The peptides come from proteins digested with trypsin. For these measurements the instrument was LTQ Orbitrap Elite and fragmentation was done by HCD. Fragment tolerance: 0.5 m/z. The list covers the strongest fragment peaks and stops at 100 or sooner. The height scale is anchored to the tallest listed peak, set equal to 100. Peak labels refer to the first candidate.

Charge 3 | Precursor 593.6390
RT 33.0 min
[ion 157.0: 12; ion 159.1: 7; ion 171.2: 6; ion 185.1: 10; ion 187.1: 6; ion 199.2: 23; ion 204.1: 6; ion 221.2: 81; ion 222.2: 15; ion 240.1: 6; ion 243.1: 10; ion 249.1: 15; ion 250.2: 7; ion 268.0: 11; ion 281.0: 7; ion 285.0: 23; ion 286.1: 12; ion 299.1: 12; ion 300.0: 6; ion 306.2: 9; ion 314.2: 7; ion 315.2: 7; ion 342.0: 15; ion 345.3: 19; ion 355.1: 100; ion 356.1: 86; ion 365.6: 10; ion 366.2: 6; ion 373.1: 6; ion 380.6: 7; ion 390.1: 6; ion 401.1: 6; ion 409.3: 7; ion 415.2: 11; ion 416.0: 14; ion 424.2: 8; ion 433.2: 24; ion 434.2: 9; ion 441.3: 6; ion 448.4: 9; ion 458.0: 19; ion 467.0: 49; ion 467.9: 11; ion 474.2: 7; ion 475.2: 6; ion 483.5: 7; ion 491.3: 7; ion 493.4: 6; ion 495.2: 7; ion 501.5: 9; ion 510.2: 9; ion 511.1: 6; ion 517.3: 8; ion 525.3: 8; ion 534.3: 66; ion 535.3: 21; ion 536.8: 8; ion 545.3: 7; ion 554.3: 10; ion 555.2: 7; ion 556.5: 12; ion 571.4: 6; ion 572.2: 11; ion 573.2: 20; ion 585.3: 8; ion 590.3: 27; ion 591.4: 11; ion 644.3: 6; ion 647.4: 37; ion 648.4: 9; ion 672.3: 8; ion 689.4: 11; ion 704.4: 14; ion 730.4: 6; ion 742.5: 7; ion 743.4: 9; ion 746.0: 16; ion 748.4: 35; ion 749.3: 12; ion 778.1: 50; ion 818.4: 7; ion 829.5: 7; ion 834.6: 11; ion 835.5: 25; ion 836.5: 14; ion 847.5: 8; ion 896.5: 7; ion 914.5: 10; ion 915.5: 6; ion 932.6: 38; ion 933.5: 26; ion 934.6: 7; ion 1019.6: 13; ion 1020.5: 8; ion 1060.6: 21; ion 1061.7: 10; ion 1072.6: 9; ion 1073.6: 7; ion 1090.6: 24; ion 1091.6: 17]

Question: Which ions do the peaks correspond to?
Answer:
433.2  y(4)
534.3  y(5) +T
647.4  y(6) +L
748.4  y(7) +T
835.5  y(8) +S
932.6  y(9) +P
467.0  y(9)²⁺
1019.6  y(10) +S
510.2  y(10)²⁺
1090.6  y(11) +A
249.1  b(2) +TF
306.2  b(3) +G
491.3  b(5) +AN
590.3  b(6) +V
689.4  b(7) +V
847.5  b(9) +AS
424.2  b(9)²⁺
517.3  y(5)-NH3
730.4  y(7)-H2O
818.4  y(8)-NH3
914.5  y(9)-H2O
1072.6  y(11)-H2O
474.2  b(5)-NH3
672.3  b(7)-NH3
743.4  b(8)-NH3
829.5  b(9)-H2O
221.2  a(2)
434.2  y(4) iso1
535.3  y(5) iso1
591.4  b(6) iso1
648.4  y(6) iso1
749.3  y(7) iso1
836.5  y(8) iso1
933.5  y(9) iso1
1020.5  y(10) iso1
1091.6  y(11) iso1

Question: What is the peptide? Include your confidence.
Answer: TFGANVVASPSTLTNSGR
Estimated confidence: firm